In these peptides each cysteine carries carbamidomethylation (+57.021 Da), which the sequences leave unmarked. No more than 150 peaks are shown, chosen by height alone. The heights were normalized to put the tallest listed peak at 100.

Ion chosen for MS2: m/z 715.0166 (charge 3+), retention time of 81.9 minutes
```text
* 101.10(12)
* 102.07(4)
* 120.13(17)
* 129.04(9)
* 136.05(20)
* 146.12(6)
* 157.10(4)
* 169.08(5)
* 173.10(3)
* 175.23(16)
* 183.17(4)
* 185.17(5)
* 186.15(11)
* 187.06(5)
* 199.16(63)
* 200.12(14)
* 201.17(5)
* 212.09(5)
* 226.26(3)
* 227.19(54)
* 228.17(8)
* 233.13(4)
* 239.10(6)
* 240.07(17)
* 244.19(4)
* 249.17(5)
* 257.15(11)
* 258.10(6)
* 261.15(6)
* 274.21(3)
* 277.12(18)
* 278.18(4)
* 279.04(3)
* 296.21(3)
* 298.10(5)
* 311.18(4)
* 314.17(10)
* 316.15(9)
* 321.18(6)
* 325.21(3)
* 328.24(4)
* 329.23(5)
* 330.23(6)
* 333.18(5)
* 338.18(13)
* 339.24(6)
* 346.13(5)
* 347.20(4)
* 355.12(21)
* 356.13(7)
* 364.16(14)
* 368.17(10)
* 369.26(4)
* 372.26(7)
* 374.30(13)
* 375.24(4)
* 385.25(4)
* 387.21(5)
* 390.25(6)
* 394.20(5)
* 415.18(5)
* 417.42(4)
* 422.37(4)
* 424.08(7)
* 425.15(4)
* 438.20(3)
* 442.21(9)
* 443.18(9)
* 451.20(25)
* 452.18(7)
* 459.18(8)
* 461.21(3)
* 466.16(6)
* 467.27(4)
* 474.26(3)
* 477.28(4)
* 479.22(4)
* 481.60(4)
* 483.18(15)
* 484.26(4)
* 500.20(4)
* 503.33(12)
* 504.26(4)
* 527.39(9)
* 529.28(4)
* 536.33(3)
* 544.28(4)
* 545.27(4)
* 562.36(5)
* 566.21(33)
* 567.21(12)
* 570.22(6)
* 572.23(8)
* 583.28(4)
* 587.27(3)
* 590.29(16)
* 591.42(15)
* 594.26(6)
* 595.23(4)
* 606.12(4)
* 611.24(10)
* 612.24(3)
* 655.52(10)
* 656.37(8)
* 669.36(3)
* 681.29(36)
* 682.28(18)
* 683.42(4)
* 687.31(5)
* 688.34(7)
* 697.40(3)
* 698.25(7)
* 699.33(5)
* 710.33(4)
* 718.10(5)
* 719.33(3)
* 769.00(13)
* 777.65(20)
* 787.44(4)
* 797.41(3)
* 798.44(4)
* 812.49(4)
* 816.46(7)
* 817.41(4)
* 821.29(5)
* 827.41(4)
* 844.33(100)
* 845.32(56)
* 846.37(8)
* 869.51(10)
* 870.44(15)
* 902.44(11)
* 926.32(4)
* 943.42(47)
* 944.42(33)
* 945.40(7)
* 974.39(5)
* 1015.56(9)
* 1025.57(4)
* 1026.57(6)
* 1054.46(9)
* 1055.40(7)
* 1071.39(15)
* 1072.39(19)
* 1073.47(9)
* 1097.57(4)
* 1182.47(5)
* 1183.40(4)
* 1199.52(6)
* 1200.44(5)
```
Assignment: LLFESPEQQQVYDDIYR
Probability: 99%
Formula: C97H143N23O32 | Calculated mass: 2142.0269 Da | Intensity explained: 47% | Backbone bonds with an ion: 15 of 16 | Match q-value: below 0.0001 | Species: Salmonella phage | Residues whose order the peaks leave open: Y16-R17
Identified fragments:
m/z 338.18: y2
m/z 451.20: y3
m/z 566.21: y4
m/z 681.29: y5
m/z 844.33: y6
m/z 943.42: y7
m/z 1071.39: y8
m/z 1199.52: y9
m/z 777.65: y12(2+)
m/z 1015.56: y16(2+)
m/z 227.19: b2
m/z 374.30: b3
m/z 503.33: b4
m/z 590.29: b5
m/z 687.31: b6
m/z 816.46: b7
m/z 1072.39: b9
m/z 527.39: y8-18(2+)
m/z 572.23: b5-18
m/z 669.36: b6-18
m/z 199.16: a2
m/z 1054.46: b9-18 or y8-17
m/z 120.13: immonium F
m/z 136.05: immonium Y
m/z 375.24: b3 13C
m/z 452.18: y3 13C
m/z 504.26: b4 13C
m/z 567.21: y4 13C
m/z 682.28: y5 13C
m/z 817.41: b7 13C
m/z 845.32: y6 13C
m/z 1073.47: b9 13C
m/z 1200.44: y9 13C

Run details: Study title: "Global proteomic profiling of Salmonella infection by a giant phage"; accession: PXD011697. Biological source: Salmonella phage SPN3US. Sample details: material: cells; medium: M9CA medium with glucose. Proteins were subjected to digestion with trypsin. Spectra were acquired on Orbitrap Fusion Lumos. Low-resolution MS/MS; allow 0.5 m/z on fragment masses.